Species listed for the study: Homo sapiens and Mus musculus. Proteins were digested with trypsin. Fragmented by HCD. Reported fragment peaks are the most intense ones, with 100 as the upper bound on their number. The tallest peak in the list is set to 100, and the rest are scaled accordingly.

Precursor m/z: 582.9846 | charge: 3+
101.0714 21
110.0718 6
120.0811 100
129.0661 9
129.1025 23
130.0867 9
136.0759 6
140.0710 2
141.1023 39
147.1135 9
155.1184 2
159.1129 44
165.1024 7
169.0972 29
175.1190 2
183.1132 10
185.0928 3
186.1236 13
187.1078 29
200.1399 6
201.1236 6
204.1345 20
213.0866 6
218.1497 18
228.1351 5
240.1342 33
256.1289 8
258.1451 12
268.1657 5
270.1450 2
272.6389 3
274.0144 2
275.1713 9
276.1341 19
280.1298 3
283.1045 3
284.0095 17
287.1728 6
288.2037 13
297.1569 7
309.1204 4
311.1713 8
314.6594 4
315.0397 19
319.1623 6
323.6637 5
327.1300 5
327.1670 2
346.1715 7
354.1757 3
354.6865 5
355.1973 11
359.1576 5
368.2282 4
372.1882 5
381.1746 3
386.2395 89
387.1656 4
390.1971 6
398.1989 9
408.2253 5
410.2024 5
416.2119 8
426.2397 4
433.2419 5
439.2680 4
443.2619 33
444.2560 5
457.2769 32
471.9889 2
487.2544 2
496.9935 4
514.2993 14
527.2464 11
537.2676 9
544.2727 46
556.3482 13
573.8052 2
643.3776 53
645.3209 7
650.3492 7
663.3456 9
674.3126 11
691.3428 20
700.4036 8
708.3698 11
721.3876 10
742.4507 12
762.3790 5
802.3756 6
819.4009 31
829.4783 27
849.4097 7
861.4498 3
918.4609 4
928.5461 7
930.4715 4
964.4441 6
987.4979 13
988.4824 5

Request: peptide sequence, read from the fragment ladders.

In neutral form, the 3+ precursor at m/z 582.9846 has a mass of 1745.932 Da.

y ladder (C-terminus first), start = water + proton (19.018):
y1 147.1135: +128.0957 = K
y2 218.1497: +71.0362 = A
y4 386.2395: +168.0898 = perhaps A + P (order unknown)
y5 457.2769: +71.0374 = A
y6 556.3482: +99.0713 = V
y7 643.3776: +87.0294 = S
y8 742.4507: +99.0731 = V
y9 829.4783: +87.0276 = S
y10 928.5461: +99.0678 = V
From the last y ion to the intact peptide (MH+): 818.39 = a gap (residues unknown)

For the b series, read from the N-terminus and start from a proton (1.007):
b1 186.1236: +185.1163 = K with the terminal +57.02
b2 287.1728: +101.0492 = T
b3 416.2119: +129.0391 = E
b4 544.2727: +128.0608 = Q
b5 691.3428: +147.0701 = F
b6 819.4009: +128.0581 = Q
b7 918.4609: +99.0600 = V

The steps fix [+57.0215]-KTEQFQVSVSVA<gap 168.0898>AK, where a mass stands for residues that they leave open.

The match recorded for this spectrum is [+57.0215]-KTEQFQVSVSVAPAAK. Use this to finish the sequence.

168.0898 = PA (calculated 168.090)
The peptide's calculated mass is 1745.931 Da.

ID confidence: good
Other contenders: K[+57.0215]TEQFQVSVSVAPAAK: speculative
Peak labels (first sequence): 101.0714 Imm-Q, 120.0811 Imm-F, 129.1025 y(1)-H2O, 130.0867 y(1)-NH3, 141.1023 internal AP-CO, 147.1135 y(1), 159.1129 internal VS-CO, 169.0972 internal AP, 186.1236 b(1), 187.1078 internal VS, 200.1399 y(2)-H2O, 201.1236 y(2)-NH3, 218.1497 y(2), 228.1351 internal QV, 240.1342 internal APA, 258.1451 internal SVA, 268.1657 internal VAP, 270.1450 b(2)-NH3, 272.6389 b(4)++, 276.1341 internal QF, 287.1728 b(2), 311.1713 internal APAA, 346.1715 b(5)++, 355.1973 internal SVAP, 359.1576 internal TEQ, 368.2282 y(4)-H2O, 386.2395 y(4), 398.1989 b(3)-H2O, 410.2024 b(6)++, 416.2119 b(3), 457.2769 y(5), 527.2464 b(4)-NH3, 544.2727 b(4), 556.3482 y(6), 643.3776 y(7), 663.3456 a(5), 674.3126 b(5)-NH3, 691.3428 b(5), 742.4507 y(8), 802.3756 b(6)-NH3, 819.4009 b(6), 829.4783 y(9), 918.4609 b(7), 928.5461 y(10), 987.4979 b(8)-H2O, 988.4824 b(8)-NH3